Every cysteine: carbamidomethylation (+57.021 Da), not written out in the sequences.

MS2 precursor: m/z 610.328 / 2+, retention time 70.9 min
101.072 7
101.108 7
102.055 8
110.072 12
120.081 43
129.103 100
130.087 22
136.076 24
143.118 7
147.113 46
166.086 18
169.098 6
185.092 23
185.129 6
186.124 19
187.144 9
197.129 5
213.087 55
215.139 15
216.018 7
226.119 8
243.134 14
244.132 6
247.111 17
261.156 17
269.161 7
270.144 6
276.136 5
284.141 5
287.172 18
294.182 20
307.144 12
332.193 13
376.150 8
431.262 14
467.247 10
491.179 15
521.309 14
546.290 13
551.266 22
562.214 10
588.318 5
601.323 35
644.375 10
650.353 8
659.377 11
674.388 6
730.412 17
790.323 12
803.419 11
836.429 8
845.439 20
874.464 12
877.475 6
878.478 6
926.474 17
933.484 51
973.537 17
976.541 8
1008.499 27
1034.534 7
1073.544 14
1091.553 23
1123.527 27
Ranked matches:
1. KGTPWEGGLFK - 99%
Elemental formula: C58H86N14O15
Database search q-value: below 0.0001
Species: Mus musculus
Measured neutral mass: 1218.641 Da
Annotation:
101.072 7 ?
101.108 7 a_1
102.055 8 immonium E
110.072 12 ?
120.081 43 immonium F
129.103 100 y_1-H2O
130.087 22 y_1-NH3
136.076 24 ?
143.118 7 ?
147.113 46 y_1
166.086 18 ?
169.098 6 b_2-NH3
185.092 23 ?
185.129 6 ?
186.124 19 b_2
187.144 9 ?
197.129 5 ?
213.087 55 ?
215.139 15 ?
216.018 7 ?
226.119 8 ?
243.134 14 ?
244.132 6 ?
247.111 17 ?
261.156 17 y_5²⁺
269.161 7 b_3-H2O
270.144 6 b_3-NH3
276.136 5 ?
284.141 5 ?
287.172 18 b_3
294.182 20 y_2
307.144 12 ?
332.193 13 ?
376.150 8 ?
431.262 14 ?
467.247 10 y_8²⁺
491.179 15 ?
521.309 14 y_5
546.290 13 ?
551.266 22 ?
562.214 10 ?
588.318 5 ?
601.323 35 parent-H2O²⁺
644.375 10 ?
650.353 8 y_6
659.377 11 ?
674.388 6 ?
730.412 17 ?
790.323 12 ?
803.419 11 ?
836.429 8 y_7
845.439 20 ?
874.464 12 ?
877.475 6 ?
878.478 6 ?
926.474 17 b_9
933.484 51 y_8
973.537 17 ?
976.541 8 ?
1008.499 27 ?
1034.534 7 y_9
1073.544 14 b_10
1091.553 23 y_10
1123.527 27 ?

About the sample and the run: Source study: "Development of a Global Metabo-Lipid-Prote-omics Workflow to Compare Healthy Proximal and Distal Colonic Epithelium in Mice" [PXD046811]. Organism: Mus musculus. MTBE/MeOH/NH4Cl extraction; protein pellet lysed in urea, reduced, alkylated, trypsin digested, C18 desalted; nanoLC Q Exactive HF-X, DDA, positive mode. The sample: genotype: wild type; health: healthy. Protease for the digest: trypsin. Recorded with HCD fragmentation (instrument: Q Exactive HF-X).